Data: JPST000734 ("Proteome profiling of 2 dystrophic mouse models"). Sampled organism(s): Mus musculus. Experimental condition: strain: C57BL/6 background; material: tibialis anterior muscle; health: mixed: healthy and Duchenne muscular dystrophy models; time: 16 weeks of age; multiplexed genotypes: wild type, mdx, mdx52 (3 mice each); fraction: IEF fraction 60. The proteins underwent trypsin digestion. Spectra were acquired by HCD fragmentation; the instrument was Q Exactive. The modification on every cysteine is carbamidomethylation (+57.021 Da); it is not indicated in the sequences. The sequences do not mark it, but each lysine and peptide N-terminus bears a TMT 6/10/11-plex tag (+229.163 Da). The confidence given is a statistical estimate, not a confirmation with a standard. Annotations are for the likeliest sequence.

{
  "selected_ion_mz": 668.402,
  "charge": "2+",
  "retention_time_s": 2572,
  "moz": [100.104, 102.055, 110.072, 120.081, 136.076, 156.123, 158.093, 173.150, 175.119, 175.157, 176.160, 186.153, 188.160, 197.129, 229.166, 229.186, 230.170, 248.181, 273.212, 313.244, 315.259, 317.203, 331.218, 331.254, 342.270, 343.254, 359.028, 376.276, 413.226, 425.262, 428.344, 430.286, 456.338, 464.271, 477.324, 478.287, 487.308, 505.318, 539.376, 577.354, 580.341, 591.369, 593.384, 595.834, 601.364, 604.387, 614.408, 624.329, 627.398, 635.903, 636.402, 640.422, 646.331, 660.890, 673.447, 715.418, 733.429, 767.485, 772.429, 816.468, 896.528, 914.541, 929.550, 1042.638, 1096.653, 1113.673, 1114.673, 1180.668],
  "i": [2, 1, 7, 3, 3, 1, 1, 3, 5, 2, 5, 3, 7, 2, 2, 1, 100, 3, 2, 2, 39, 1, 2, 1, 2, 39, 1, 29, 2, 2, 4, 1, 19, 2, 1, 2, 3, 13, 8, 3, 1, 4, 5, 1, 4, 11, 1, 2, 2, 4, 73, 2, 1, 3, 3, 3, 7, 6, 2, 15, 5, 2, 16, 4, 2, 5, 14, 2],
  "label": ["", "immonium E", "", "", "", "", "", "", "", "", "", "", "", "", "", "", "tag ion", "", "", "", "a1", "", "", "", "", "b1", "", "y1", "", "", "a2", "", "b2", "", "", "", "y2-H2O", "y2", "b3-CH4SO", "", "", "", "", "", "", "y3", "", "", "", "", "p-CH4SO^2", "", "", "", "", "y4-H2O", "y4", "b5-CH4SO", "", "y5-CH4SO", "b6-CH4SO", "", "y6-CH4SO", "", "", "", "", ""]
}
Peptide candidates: {"ILM[Oxidation]EVEK": "very strong, 99%"}
Bonds covered: 6 of 6 | Protein's organism: Mus musculus | Residues whose order the peaks leave open: none